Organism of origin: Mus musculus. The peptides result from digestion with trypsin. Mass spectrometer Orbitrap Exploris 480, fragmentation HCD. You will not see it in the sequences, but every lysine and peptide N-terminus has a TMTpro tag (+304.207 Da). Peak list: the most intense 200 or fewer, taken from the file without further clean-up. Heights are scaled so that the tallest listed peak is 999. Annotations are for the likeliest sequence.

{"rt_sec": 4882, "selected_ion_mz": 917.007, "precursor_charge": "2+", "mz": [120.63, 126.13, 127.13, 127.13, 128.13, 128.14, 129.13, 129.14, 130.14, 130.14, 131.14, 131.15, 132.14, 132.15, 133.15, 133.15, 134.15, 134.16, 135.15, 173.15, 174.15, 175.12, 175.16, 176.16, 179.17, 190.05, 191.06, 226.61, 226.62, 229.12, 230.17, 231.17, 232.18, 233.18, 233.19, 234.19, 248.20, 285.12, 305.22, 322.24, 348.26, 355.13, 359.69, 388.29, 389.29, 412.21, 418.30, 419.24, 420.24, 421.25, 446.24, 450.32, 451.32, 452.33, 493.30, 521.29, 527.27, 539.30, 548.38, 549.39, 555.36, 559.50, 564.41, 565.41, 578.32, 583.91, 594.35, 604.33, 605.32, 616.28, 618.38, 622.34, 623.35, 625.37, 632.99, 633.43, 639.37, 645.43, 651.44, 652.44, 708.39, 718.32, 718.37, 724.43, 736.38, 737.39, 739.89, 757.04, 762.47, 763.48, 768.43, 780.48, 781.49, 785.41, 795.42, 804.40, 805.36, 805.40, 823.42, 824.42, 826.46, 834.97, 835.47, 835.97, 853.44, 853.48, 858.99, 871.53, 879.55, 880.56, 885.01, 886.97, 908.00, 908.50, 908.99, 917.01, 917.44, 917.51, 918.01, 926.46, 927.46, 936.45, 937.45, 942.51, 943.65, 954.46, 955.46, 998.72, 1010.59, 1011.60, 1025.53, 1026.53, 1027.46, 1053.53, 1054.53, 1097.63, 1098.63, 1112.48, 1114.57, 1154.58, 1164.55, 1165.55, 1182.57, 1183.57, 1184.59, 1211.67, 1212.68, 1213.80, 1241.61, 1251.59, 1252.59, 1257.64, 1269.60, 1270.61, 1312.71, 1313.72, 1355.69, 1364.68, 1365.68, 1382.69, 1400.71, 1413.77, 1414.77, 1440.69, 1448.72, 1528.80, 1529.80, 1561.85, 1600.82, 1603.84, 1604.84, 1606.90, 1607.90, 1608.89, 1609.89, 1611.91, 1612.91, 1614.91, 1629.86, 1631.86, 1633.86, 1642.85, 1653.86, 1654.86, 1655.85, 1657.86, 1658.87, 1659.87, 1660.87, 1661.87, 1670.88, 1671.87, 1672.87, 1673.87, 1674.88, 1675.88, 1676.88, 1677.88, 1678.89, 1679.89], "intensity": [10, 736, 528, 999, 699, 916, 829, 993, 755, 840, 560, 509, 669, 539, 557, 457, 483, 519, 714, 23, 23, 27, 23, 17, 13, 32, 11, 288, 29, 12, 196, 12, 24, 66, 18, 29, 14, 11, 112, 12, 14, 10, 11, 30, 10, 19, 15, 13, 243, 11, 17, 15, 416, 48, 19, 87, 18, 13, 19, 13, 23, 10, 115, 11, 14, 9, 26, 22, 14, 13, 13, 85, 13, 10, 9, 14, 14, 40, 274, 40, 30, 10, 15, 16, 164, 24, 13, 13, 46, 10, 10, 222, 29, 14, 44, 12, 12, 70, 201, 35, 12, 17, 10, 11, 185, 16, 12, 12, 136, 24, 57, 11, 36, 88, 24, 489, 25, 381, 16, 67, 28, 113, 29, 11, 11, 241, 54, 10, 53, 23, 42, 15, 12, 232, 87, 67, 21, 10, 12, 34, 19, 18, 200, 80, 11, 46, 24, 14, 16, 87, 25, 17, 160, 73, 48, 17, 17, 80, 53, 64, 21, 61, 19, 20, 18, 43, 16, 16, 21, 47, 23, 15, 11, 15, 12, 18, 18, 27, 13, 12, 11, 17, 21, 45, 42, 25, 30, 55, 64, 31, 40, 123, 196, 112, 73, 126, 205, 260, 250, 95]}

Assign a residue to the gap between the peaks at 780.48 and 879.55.
The residue matching the gap of 99.07 is valine (V), residue mass 99.07.

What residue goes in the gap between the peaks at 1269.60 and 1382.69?
The gap equals 113.09 and corresponds to leucine or isoleucine (L/I), which has a residue mass of 113.08.

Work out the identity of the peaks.
451.32 (y1 +K), 564.41 (y2 +I), 651.44 (y3 +S), 780.48 (y4 +E), 879.55 (y5 +V), 1010.59 (y6 +M), 1097.63 (y7 +S), 1211.67 (y8 +N), 1312.71 (y9 +T), 1413.77 (y10 +T), 420.24 (b1 +D), 521.29 (b2 +T), 622.34 (b3 +T), 736.38 (b4 +N), 823.42 (b5 +S), 954.46 (b6 +M), 1053.53 (b7 +V), 1182.57 (b8 +E), 1269.60 (b9 +S), 1382.69 (b10 +I), 633.43 (y3-H2O), 762.47 (y4-H2O), 604.33 (b3-H2O), 718.37 (b4-H2O), 805.40 (b5-H2O), 936.45 (b6-H2O), 1164.55 (b8-H2O), 1251.59 (b9-H2O), 1364.68 (b10-H2O), 493.30 (a2), 594.35 (a3), 708.39 (a4), 795.42 (a5), 926.46 (a6), 1025.53 (a7), 1154.58 (a8), 1241.61 (a9), 908.00 (precursor-H2O²⁺), 908.50 (precursor-NH3²⁺), 917.01 (precursor²⁺), 229.12 (internal VE), 305.22 (tag ion), 126.13 (reporter), 127.13 (reporter), 127.13 (reporter), 128.13 (reporter), 128.14 (reporter), 129.13 (reporter), 129.14 (reporter), 130.14 (reporter), 130.14 (reporter), 131.14 (reporter), 131.15 (reporter), 132.14 (reporter), 132.15 (reporter), 133.15 (reporter), 133.15 (reporter), 134.15 (reporter), 134.16 (reporter), 135.15 (reporter), 421.25 (b1+i), 452.33 (y1+i), 565.41 (y2+i), 623.35 (b3+i), 652.44 (y3+i), 737.39 (b4+i), 763.48 (y4-H2O+i), 781.49 (y4+i), 824.42 (b5+i), 880.56 (y5+i), 908.99 (precursor-NH3²⁺+i), 917.51 (precursor²⁺+i), 918.01 (precursor²⁺+2i), 927.46 (a6+i), 937.45 (b6-H2O+i), 955.46 (b6+i), 1011.60 (y6+i), 1026.53 (a7+i), 1054.53 (b7+i), 1098.63 (y7+i), 1165.55 (b8-H2O+i), 1183.57 (b8+i), 1212.68 (y8+i), 1252.59 (b9-H2O+i), 1270.61 (b9+i), 1313.72 (y9+i), 1365.68 (b10-H2O+i), 1414.77 (y10+i)

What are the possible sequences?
{"DTTNSMVESIK": "secure"}